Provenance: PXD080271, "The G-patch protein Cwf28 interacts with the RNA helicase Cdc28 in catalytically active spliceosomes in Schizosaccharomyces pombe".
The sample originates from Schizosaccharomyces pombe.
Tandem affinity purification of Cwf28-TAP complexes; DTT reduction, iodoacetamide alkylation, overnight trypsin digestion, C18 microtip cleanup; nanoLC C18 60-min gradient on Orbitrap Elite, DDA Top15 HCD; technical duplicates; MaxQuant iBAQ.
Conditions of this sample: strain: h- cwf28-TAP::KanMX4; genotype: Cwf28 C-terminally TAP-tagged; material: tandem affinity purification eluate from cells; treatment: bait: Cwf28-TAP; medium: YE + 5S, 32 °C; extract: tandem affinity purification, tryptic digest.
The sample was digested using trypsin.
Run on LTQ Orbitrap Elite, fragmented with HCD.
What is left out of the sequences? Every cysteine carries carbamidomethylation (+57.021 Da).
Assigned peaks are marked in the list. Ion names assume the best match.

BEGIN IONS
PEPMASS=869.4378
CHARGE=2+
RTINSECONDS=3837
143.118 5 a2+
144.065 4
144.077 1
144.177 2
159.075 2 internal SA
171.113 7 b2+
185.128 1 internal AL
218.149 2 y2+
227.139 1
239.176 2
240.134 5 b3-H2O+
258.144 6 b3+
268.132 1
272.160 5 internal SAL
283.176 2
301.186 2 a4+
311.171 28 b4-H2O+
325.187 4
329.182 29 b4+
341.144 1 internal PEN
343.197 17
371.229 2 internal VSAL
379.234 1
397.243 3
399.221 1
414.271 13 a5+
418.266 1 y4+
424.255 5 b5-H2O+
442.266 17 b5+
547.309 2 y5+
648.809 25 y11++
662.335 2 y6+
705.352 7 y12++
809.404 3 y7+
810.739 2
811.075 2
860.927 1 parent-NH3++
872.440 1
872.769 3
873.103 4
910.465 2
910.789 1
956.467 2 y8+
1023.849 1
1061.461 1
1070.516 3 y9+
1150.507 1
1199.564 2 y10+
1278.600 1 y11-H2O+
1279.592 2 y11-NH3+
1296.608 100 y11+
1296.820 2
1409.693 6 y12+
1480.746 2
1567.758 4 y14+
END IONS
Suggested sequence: AVSALPENFFDESIAK
Match confidence: 99%
Formula: C79H120N18O26
Calculated mass: 1736.8621 Da
Error: -0.6 ppm
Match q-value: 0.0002
Protein match: Uncharacterized protein C645.12c (SPCC645.12c, Q9Y7V1)
Residues: 70-85
Taxon: Schizosaccharomyces pombe
Measured neutral mass: 1736.861 Da